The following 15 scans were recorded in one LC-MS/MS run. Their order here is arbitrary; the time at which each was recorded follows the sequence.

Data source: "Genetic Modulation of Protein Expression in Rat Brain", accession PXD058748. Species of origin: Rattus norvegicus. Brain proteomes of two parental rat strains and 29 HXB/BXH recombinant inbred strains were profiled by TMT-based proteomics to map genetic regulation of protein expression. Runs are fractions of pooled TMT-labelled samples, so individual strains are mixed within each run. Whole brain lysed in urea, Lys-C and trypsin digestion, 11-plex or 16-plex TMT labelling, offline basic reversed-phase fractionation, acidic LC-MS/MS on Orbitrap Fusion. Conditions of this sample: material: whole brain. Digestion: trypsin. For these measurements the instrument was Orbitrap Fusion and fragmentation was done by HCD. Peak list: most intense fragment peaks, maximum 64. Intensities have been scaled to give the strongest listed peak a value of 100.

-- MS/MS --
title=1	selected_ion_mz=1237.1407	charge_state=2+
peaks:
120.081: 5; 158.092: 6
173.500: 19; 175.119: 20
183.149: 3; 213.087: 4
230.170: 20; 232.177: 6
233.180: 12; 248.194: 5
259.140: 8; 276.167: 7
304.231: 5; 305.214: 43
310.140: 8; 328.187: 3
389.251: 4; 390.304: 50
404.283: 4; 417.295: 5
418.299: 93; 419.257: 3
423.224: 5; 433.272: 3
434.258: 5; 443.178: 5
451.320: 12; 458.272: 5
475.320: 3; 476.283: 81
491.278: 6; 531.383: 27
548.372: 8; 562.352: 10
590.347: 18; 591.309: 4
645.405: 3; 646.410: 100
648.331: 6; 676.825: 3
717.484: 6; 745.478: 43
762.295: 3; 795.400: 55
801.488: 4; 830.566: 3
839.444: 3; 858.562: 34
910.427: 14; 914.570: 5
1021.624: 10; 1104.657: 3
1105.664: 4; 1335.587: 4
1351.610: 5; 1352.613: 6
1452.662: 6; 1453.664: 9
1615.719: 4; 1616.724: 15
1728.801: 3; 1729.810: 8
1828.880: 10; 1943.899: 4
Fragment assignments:
- imm(F), 120.081
- y1-NH3, 158.092
- y1, 175.119
- y2-NH3, 259.140
- y2, 276.167
- intact tag, 305.214
- internal IDV, 328.187
- y3, 389.251
- a1, 390.304
- b1, 418.299
- internal PTED, 443.178
- y4-H2O, 458.272
- y4, 476.283
- b2, 531.383
- y5, 591.309
- b3, 646.410
- y6, 648.331
- a4, 717.484
- b4, 745.478
- y7, 795.400
- a5, 830.566
- b5, 858.562
- y8, 910.427
- b6, 1021.624
- b7-H2O, 1104.657
- b7-H2O 13C, 1105.664
- y12, 1351.610
- y12 13C, 1352.613
- y13, 1452.662
- y13 13C, 1453.664
- y14, 1615.719
- y15, 1728.801
Proposed sequence: [TMTpro]-IIDVIYTNPTEDFGDSLTR (confident, 99%)
Elution time: 94.8 minutes

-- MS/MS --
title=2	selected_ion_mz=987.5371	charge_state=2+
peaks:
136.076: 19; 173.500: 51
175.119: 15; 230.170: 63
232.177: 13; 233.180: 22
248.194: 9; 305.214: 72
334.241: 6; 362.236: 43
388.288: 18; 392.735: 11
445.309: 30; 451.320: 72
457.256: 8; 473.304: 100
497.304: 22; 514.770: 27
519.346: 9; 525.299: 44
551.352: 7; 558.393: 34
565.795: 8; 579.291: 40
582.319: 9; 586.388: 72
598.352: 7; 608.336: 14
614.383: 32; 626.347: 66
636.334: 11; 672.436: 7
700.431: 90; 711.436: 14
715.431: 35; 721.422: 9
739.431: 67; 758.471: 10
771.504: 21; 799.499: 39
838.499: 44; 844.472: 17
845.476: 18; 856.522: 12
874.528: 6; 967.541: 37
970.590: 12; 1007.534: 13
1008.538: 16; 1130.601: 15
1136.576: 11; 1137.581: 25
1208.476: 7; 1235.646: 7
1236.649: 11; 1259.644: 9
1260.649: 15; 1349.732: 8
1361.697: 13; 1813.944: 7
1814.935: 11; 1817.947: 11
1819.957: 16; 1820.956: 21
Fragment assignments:
- imm(Y), 136.076
- intact tag, 305.214
- a1, 334.241
- b1, 362.236
- y1, 451.320
- a2, 497.304
- b2, 525.299
- a3, 598.352
- b3-H2O, 608.336
- y2, 614.383
- b3, 626.347
- a4, 711.436
- y3, 715.431
- b4-H2O, 721.422
- b4, 739.431
- b5, 838.499
- y4, 844.472
- y4 13C, 845.476
- b6, 967.541
- y5, 1007.534
- y5 13C, 1008.538
- b7, 1130.601
- y6, 1136.576
- y7, 1235.646
- y7 13C, 1236.649
- b8, 1259.644
Proposed sequence: [TMTpro]-GYTLVEYETYK[TMTpro] (confident, 99%)
Elution time: 72.0 minutes

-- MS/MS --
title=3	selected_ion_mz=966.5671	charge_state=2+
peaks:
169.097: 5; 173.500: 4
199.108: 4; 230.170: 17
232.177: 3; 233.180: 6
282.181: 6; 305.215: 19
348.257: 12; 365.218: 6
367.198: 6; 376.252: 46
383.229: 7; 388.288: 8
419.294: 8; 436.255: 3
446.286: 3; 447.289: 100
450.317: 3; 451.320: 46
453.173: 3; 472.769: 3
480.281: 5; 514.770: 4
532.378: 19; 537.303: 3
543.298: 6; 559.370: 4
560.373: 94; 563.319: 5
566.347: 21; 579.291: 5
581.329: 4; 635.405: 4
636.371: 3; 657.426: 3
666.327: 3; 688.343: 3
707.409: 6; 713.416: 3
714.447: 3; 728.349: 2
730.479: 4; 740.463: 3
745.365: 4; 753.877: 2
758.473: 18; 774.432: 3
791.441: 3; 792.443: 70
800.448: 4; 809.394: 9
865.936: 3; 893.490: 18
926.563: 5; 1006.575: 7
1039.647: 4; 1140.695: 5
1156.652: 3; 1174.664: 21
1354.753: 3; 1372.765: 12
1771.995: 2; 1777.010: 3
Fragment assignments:
- internal PA, 169.097
- internal PT, 199.108
- internal ALP, 282.181
- intact tag, 305.215
- a1, 348.257
- internal PTPA, 367.198
- b1, 376.252
- internal ALPT, 383.229
- a2, 419.294
- b2, 447.289
- y1, 451.320
- internal PTPAL, 480.281
- a3, 532.378
- b3, 560.373
- y2, 566.347
- internal PTPALT, 581.329
- b4, 657.426
- a5, 730.479
- b5-H2O, 740.463
- b5, 758.473
- y4-H2O, 774.432
- y4, 792.443
- y5, 893.490
- b7, 926.563
- y6, 1006.575
- b8, 1039.647
- b9, 1140.695
- y8-H2O, 1156.652
- y8, 1174.664
- y10-H2O, 1354.753
- y10, 1372.765
Proposed sequence: [TMTpro]-AALPTPALTPEDK[TMTpro] (confident, 99%)
Elution time: 68.2 minutes

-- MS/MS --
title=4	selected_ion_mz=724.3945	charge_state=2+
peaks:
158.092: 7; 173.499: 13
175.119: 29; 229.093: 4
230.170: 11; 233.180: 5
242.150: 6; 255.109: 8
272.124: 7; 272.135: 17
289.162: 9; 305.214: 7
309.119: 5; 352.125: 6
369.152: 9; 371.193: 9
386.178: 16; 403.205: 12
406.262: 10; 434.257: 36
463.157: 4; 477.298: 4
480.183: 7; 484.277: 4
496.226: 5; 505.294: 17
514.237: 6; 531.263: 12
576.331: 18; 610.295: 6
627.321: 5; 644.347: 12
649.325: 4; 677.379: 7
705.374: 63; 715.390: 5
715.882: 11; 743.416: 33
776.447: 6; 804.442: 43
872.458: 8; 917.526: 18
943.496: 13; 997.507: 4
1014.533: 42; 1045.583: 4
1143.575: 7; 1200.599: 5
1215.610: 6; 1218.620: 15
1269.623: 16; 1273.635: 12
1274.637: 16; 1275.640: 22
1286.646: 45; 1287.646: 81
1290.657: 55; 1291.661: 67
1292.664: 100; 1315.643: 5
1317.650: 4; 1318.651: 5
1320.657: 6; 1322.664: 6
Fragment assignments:
- y1-NH3, 158.092
- y1, 175.119
- internal NN, 229.093
- internal LQ, 242.150
- internal AAE, 272.124
- y2-NH3, 272.135
- y2, 289.162
- intact tag, 305.214
- internal AAEV, 371.193
- y3-NH3, 386.178
- y3, 403.205
- a1, 406.262
- b1, 434.257
- a2, 477.298
- b2, 505.294
- y4-NH3, 514.237
- y4, 531.263
- b3, 576.331
- y5-NH3, 627.321
- y5, 644.347
- a4, 677.379
- b4, 705.374
- prec-H2O++, 715.390
- prec-NH3++, 715.882
- y6, 743.416
- a5, 776.447
- b5, 804.442
- y7, 872.458
- b6, 917.526
- y8, 943.496
- y9-NH3, 997.507
- y9, 1014.533
- b7, 1045.583
Proposed sequence: [TMTpro]-EAAEVLQNNR (confident, 99%)
Elution time: 26.9 minutes

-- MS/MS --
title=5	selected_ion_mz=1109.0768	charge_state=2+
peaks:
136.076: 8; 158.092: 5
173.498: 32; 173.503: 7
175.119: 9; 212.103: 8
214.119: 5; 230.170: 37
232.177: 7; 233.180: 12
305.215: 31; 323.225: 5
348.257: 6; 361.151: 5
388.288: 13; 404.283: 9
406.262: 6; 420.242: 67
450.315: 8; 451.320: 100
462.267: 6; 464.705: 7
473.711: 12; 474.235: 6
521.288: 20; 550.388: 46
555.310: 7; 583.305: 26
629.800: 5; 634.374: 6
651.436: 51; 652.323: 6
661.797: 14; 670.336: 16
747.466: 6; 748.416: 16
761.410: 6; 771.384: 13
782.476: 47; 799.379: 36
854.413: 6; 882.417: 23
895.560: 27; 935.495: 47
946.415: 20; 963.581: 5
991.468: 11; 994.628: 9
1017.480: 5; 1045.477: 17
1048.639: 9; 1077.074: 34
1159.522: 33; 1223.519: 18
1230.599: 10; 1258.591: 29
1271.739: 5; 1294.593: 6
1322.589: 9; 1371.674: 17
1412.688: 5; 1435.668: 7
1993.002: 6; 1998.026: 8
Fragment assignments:
- imm(Y), 136.076
- internal NV, 214.119
- intact tag, 305.215
- b1, 420.242
- y1, 451.320
- y2, 550.388
- a2, 555.310
- b2, 583.305
- y3, 651.436
- b3-H2O, 652.323
- b3, 670.336
- a4, 771.384
- y4, 782.476
- b4, 799.379
- b5-CH4SO, 882.417
- y5, 895.560
- b5, 946.415
- y6, 994.628
- b6-CH4SO, 1045.477
- prec-CH4SO++, 1077.074
- b7-CH4SO, 1159.522
- b7, 1223.519
- b8-CH4SO, 1258.591
- y8, 1271.739
- a8, 1294.593
- b8, 1322.589
- b9-CH4SO, 1371.674
- b9, 1435.668
Proposed sequence: [TMTpro]-DYSEM[Oxidation]YNVIMTVK[TMTpro] (confident, 99%)
Elution time: 79.5 minutes

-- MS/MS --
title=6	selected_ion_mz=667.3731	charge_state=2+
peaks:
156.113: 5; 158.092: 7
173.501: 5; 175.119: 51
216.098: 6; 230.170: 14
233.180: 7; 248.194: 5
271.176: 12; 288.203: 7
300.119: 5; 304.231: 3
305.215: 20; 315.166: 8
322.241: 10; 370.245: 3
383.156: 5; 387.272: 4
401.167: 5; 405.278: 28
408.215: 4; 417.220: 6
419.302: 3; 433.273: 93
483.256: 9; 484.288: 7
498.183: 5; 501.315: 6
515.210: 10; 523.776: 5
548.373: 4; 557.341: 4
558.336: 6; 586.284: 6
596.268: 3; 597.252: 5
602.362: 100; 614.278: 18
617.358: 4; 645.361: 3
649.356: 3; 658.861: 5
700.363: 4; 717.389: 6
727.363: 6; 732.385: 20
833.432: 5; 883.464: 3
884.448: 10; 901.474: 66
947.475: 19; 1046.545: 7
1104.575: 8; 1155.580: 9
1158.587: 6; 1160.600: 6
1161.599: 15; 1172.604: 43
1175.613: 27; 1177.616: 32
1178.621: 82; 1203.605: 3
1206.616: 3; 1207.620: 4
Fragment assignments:
- y1-NH3, 158.092
- y1, 175.119
- internal TN, 216.098
- y2-NH3, 271.176
- y2, 288.203
- internal PSD, 300.119
- intact tag, 305.215
- internal TNV, 315.166
- y3-NH3, 370.245
- y3, 387.272
- internal PSDT, 401.167
- a1, 405.278
- b1, 433.273
- y4-NH3, 484.288
- y4, 501.315
- internal PSDTN, 515.210
- y5, 602.362
- internal PSDTNV, 614.278
- b3, 617.358
- prec-NH3++, 658.861
- y6-NH3, 700.363
- y6, 717.389
- b4, 732.385
- b5, 833.432
- y8-H2O, 883.464
- y8-NH3, 884.448
- y8, 901.474
- b6, 947.475
- b7, 1046.545
Proposed sequence: [TMTpro]-QPSDTNVIR (confident, 99%)
Elution time: 21.8 minutes

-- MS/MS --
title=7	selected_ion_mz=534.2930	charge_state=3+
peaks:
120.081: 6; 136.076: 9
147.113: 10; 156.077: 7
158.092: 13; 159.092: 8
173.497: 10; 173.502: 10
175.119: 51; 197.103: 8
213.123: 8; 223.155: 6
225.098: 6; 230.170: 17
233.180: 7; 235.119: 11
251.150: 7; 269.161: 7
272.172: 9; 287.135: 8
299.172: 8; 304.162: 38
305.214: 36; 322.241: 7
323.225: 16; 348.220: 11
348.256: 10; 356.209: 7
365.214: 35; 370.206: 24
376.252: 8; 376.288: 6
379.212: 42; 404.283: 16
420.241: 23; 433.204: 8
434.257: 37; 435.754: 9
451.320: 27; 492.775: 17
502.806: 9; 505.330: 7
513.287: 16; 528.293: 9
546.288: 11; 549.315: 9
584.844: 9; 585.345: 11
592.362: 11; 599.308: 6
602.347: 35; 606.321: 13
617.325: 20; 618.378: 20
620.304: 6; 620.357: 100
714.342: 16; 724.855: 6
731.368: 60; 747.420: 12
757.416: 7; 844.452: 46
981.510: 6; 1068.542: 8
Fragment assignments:
- y1-NH3, 158.092
- y1, 175.119
- internal SH-CO, 197.103
- internal HL-CO, 223.155
- internal SH, 225.098
- internal HL, 251.150
- y2-NH3, 287.135
- internal LNA, 299.172
- y2, 304.162
- intact tag, 305.214
- b4-H2O++, 370.206
- b4++, 379.212
- y3, 433.204
- b1, 434.257
- b5++, 435.754
- b6++, 492.775
- a2, 505.330
- b7++, 528.293
- y4, 546.288
- a3, 592.362
- b3-H2O, 602.347
- y5, 617.325
- b3, 620.357
- y6-NH3, 714.342
- y6, 731.368
- b4, 757.416
- y7, 844.452
- y8, 981.510
- y9, 1068.542
Proposed sequence: [TMTpro]-EVSHLNALEER (confident, 99%)
Elution time: 31.8 minutes

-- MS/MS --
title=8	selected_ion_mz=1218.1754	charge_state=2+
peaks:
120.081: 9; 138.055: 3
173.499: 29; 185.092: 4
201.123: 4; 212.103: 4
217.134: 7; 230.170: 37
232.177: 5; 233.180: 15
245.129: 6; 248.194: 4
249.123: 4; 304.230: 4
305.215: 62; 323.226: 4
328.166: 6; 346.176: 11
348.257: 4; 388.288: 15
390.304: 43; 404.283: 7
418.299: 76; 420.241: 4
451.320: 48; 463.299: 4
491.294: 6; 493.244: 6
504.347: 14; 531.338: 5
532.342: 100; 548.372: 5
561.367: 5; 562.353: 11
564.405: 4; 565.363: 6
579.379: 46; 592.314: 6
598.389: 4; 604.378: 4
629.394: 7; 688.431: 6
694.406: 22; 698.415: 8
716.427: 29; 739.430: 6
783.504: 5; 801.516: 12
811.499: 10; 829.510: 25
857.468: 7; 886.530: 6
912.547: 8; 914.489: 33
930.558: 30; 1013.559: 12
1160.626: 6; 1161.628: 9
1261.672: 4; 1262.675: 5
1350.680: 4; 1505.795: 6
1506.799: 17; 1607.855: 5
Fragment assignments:
- imm(F), 120.081
- internal PS, 185.092
- internal SL, 201.123
- internal NP, 212.103
- internal PF-CO, 217.134
- internal PF, 245.129
- internal FT, 249.123
- intact tag, 305.215
- internal TPF-H2O, 328.166
- internal TPF, 346.176
- a1, 390.304
- b1, 418.299
- y1, 451.320
- internal PFTF, 493.244
- a2, 504.347
- b2, 532.342
- y2-H2O, 561.367
- y2-NH3, 562.353
- y2, 579.379
- internal PFTFV, 592.314
- b3, 629.394
- a4, 688.431
- y3, 694.406
- b4-H2O, 698.415
- b4, 716.427
- a5, 801.516
- b5-H2O, 811.499
- b5, 829.510
- y4, 857.468
- b6-H2O, 912.547
- y5, 914.489
- b6, 930.558
- y6, 1013.559
- y7, 1160.626
- y8, 1261.672
- y8 13C, 1262.675
- y10, 1505.795
Proposed sequence: [TMTpro]-LNPSLTPFTFVGYDQK[TMTpro] (confident, 99%)
Elution time: 94.7 minutes

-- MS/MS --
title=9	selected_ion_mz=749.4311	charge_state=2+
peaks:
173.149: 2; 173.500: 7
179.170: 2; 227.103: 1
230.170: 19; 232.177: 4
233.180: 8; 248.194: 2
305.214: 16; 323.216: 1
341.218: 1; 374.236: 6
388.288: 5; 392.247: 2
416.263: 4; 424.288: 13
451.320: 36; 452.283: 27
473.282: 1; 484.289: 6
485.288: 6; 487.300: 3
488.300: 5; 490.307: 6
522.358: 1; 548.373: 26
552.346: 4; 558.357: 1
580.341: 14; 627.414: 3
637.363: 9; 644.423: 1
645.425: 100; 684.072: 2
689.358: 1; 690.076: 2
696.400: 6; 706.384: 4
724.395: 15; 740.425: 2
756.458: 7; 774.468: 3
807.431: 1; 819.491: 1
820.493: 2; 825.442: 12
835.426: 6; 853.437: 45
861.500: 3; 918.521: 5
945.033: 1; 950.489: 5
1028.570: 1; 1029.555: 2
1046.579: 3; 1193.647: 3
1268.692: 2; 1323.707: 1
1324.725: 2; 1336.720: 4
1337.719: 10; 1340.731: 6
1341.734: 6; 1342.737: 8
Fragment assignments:
- internal EP, 227.103
- intact tag, 305.214
- a1, 424.288
- y1, 451.320
- b1, 452.283
- y2, 548.373
- a2, 552.346
- b2, 580.341
- y3-H2O, 627.414
- b3, 637.363
- y3, 645.425
- a4, 696.400
- b4-H2O, 706.384
- b4, 724.395
- prec-H2O++, 740.425
- y4-H2O, 756.458
- y4, 774.468
- a5, 825.442
- b5-H2O, 835.426
- b5, 853.437
- y5, 861.500
- y6, 918.521
- b6, 950.489
- y7-H2O, 1028.570
- y7-NH3, 1029.555
- y7, 1046.579
Proposed sequence: [TMTpro]-FQGSEPPK[TMTpro] (confident, 99%)
Elution time: 31.6 minutes

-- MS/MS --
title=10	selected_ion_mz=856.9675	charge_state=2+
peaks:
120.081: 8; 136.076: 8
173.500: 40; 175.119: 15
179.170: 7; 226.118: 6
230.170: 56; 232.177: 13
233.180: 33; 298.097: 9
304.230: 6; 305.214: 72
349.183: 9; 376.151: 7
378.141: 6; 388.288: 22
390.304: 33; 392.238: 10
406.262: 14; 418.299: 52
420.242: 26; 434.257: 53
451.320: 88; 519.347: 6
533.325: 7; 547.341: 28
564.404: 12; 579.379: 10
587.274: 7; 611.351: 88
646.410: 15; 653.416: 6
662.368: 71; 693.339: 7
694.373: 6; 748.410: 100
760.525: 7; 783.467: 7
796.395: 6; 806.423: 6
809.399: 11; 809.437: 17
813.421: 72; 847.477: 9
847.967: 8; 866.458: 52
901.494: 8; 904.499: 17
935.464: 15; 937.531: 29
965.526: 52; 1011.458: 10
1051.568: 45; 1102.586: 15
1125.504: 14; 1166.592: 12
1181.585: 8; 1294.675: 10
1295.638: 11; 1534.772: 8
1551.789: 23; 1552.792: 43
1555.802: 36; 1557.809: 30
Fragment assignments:
- imm(F), 120.081
- internal HC[Carbamidomethyl], 298.097
- intact tag, 305.214
- a1, 390.304
- b1, 418.299
- y1, 451.320
- a2, 519.347
- b2, 547.341
- y2, 611.351
- b3, 662.368
- y3, 748.410
- b4, 809.437
- y4, 847.477
- prec-H2O++, 847.967
- b5, 866.458
- y5, 904.499
- a6, 937.531
- b6, 965.526
- y6, 1051.568
- b7, 1102.586
- y7, 1166.592
- y8, 1295.638
Proposed sequence: [TMTpro]-IEDFGVHC[Carbamidomethyl]K[TMTpro] (confident, 99%)
Elution time: 47.9 minutes

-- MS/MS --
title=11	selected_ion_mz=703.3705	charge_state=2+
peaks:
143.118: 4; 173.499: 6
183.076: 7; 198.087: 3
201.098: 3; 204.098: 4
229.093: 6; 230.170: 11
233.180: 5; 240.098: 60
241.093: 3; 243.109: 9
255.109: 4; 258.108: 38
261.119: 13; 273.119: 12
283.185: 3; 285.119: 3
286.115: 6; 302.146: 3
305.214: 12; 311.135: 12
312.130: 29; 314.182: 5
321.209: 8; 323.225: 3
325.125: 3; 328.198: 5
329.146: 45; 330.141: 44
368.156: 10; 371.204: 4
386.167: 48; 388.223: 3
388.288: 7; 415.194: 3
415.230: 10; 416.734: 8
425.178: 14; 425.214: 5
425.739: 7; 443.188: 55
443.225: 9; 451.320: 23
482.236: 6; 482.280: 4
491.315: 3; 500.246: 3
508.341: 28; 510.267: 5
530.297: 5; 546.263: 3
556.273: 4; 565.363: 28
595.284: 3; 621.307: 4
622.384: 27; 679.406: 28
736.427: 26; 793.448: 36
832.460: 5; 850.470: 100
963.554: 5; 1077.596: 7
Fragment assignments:
- b2-H2O, 183.076
- internal GGGG, 229.093
- b3-H2O, 240.098
- internal GAGG, 243.109
- b3, 258.108
- internal SGAG, 273.119
- intact tag, 305.214
- b4-H2O, 311.135
- b4, 329.146
- b5-H2O, 368.156
- b5, 386.167
- a6, 415.194
- b6-H2O, 425.178
- y8++, 425.739
- b6, 443.188
- y1, 451.320
- y9++, 482.280
- y2-NH3, 491.315
- y2, 508.341
- b7, 556.273
- y3, 565.363
- b8-H2O, 595.284
- y4, 622.384
- y5, 679.406
- y6, 736.427
- y7, 793.448
- y8, 850.470
- y9, 963.554
- y11, 1077.596
Proposed sequence: [Acetyl]-ASGAGGIGGGGGGGK[TMTpro] (confident, 99%)
Elution time: 21.5 minutes

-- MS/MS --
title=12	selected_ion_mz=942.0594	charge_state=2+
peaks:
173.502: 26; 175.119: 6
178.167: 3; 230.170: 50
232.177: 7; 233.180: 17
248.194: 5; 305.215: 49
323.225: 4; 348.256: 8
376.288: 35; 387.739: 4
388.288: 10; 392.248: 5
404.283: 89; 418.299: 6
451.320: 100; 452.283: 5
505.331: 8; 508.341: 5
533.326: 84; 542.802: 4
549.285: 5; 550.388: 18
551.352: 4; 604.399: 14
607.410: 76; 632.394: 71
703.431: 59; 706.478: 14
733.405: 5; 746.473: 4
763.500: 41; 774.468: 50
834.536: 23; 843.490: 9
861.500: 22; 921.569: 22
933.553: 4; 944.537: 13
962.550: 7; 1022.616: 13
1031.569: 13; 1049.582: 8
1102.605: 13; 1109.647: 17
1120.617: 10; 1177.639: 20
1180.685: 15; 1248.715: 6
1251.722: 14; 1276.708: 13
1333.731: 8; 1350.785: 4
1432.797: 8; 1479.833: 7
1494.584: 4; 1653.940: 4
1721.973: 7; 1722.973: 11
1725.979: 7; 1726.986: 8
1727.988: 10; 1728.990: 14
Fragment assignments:
- intact tag, 305.215
- a1, 376.288
- b1, 404.283
- y1, 451.320
- y7-H2O++, 452.283
- a2, 505.331
- b2, 533.326
- y2, 550.388
- a3, 604.399
- y3, 607.410
- b3, 632.394
- b4, 703.431
- y4, 706.478
- y5-NH3, 746.473
- y5, 763.500
- b5, 774.468
- y6, 834.536
- b6-H2O, 843.490
- b6, 861.500
- y7, 921.569
- prec-NH3++, 933.553
- b7-H2O, 944.537
- b7, 962.550
- y8, 1022.616
- b8-H2O, 1031.569
- b8, 1049.582
- b9-H2O, 1102.605
- y9, 1109.647
- b9, 1120.617
- b10, 1177.639
- y10, 1180.685
- a11, 1248.715
- y11, 1251.722
- b11, 1276.708
- b12, 1333.731
- y12, 1350.785
- b13, 1432.797
- y13, 1479.833
Proposed sequence: [TMTpro]-VEVAASTSAGVGVK[TMTpro] (confident, 99%)
Elution time: 50.5 minutes

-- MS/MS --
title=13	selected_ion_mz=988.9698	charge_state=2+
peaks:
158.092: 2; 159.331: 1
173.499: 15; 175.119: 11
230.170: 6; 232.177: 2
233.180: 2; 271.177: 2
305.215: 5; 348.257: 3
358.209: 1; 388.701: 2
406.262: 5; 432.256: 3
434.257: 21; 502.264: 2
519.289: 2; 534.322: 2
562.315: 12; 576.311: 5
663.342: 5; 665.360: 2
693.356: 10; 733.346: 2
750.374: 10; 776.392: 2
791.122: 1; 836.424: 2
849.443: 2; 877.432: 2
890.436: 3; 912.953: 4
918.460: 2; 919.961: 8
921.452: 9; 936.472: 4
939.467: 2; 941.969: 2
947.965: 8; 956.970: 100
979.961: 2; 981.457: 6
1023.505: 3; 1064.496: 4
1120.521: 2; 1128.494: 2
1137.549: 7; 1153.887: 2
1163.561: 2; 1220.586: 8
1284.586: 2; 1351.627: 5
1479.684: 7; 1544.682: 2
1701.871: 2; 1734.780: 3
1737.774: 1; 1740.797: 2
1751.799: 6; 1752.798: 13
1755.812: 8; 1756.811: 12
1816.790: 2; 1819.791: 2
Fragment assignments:
- y1-NH3, 158.092
- y1, 175.119
- y2-NH3, 271.177
- intact tag, 305.215
- y3-NH3, 358.209
- a1, 406.262
- y4, 432.256
- b1, 434.257
- y5-NH3, 502.264
- y5, 519.289
- a2, 534.322
- b2, 562.315
- y6, 576.311
- y7, 663.342
- a3, 665.360
- b3, 693.356
- y8-NH3, 733.346
- y8, 750.374
- b4-CH4SO, 776.392
- y9, 849.443
- b5-CH4SO, 890.436
- y10-H2O, 918.460
- y10, 936.472
- prec-CH4SO++, 956.970
- prec-H2O++, 979.961
- y11, 1023.505
- b7-CH4SO, 1064.496
- y12-NH3, 1120.521
- b7, 1128.494
- y12, 1137.549
- b8-CH4SO, 1163.561
- y13-CH4SO, 1220.586
- y13, 1284.586
- y14-CH4SO, 1351.627
- y15-CH4SO, 1479.684
Proposed sequence: [TMTpro]-EQMM[Oxidation]NSSVSSGSGSLR (confident, 99%)
Elution time: 21.8 minutes

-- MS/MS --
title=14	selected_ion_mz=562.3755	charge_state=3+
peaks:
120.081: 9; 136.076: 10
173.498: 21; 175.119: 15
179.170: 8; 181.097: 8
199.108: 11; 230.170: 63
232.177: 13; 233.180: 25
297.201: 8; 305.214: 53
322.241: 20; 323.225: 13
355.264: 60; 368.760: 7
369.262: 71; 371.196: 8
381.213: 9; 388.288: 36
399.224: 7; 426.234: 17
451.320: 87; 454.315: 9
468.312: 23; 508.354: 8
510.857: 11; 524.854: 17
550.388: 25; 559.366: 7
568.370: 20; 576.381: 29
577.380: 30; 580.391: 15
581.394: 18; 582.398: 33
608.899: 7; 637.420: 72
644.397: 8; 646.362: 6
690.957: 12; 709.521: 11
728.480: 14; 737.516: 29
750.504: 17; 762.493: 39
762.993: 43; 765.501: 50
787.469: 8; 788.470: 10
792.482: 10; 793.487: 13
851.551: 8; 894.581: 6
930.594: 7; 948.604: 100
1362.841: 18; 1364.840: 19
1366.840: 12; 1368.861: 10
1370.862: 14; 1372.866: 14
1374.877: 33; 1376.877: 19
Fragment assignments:
- intact tag, 305.214
- b1++, 369.262
- internal PTIS, 399.224
- y1, 451.320
- b3++, 468.312
- b4++, 524.854
- y2, 550.388
- b5-H2O++, 559.366
- b5++, 568.370
- b6-H2O++, 608.899
- y3, 637.420
- a1, 709.521
- b1, 737.516
- y4, 750.504
- y5, 851.551
- y6-H2O, 930.594
- y6, 948.604
Proposed sequence: [TMTpro]-K[TMTpro]PTISVK[TMTpro] (confident, 99%)
Elution time: 42.3 minutes

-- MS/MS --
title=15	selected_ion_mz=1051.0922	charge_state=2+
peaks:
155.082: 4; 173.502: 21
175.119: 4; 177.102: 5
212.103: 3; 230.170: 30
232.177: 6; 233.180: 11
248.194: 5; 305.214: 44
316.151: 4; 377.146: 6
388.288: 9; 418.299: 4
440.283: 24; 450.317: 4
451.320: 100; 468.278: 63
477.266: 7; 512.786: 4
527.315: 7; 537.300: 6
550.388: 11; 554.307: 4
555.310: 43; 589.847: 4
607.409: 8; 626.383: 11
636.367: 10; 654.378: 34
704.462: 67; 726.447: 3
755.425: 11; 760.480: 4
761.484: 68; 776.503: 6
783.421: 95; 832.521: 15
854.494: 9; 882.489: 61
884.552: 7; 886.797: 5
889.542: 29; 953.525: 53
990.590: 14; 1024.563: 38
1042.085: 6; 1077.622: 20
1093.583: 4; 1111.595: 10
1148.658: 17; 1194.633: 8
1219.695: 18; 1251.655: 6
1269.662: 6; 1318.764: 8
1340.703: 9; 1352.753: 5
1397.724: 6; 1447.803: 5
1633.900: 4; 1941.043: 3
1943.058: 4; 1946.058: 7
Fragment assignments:
- internal GP, 155.082
- internal GPG, 212.103
- intact tag, 305.214
- internal SVE, 316.151
- a1, 440.283
- y1, 451.320
- b1, 468.278
- a2, 527.315
- b2-H2O, 537.300
- y2, 550.388
- b2, 555.310
- y3, 607.409
- a3, 626.383
- b3-H2O, 636.367
- b3, 654.378
- y4, 704.462
- a4, 755.425
- y5, 761.484
- b4, 783.421
- y6, 832.521
- a5, 854.494
- b5, 882.489
- y7, 889.542
- b6, 953.525
- y8, 990.590
- b7, 1024.563
- prec-H2O++, 1042.085
- y9, 1077.622
- b8-H2O, 1093.583
- b8, 1111.595
- y10, 1148.658
- b9-H2O, 1194.633
- y11, 1219.695
- b10-H2O, 1251.655
- b10, 1269.662
- y12, 1318.764
- b11, 1340.703
- b12, 1397.724
- y13, 1447.803
- y15, 1633.900
Proposed sequence: [TMTpro]-YSVEVAASTGAGPGVK[TMTpro] (confident, 99%)
Elution time: 53.6 minutes